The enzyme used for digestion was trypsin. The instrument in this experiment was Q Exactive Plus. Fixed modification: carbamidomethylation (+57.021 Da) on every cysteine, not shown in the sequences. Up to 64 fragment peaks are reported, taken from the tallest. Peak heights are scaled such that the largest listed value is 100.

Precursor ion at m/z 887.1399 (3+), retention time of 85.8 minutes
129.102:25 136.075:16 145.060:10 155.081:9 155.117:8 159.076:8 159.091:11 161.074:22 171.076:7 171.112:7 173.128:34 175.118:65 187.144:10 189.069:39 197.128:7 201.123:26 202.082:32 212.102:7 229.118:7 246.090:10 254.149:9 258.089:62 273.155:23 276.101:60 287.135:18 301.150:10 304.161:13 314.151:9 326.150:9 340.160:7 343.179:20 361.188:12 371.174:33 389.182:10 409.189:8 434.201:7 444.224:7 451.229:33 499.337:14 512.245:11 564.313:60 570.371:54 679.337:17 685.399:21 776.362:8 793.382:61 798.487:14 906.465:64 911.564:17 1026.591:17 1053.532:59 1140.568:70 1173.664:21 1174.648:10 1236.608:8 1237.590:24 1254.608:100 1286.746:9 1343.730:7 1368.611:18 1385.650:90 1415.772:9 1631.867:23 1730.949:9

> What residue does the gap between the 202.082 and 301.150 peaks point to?
Observed difference: 99.068. Matching residue: valine (V). Residue mass: 99.068.

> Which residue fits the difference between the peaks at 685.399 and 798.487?
The peaks are 113.088 apart, matching leucine or isoleucine (L/I) with residue mass 113.084.

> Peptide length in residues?
26 residues long.

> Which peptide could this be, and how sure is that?
1. SGGVGATISAQVSEELFDLLDAPVKR 0.99

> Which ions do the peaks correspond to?
| m/z | ion |
|---|---|
| 145.060 | b2 |
| 175.118 | y1 |
| 202.082 | b3 |
| 273.155 | a4 |
| 287.135 | SAQ internal |
| 301.150 | b4 |
| 340.160 | b5-H2O |
| 499.337 | y4 |
| 512.245 | b7-H2O |
| 570.371 | y5 |
| 685.399 | y6 |
| 798.487 | y7 |
| 911.564 | y8 |
| 1026.591 | y9 |
| 1173.664 | y10 |
| 1286.746 | y11 |
| 1415.772 | y12 |
| 1631.867 | y14 |
Probably co-isolated: GMSIMNSFINDIFER (2+, m/z 887.42): b2 189.069, b3 276.101, y2 304.161, b4 389.182, y3 451.229, y4 564.313, y5 679.337, y6 793.382, y7 906.465, y8 1053.532, y9 1140.568, y10 1254.608, y11 1385.650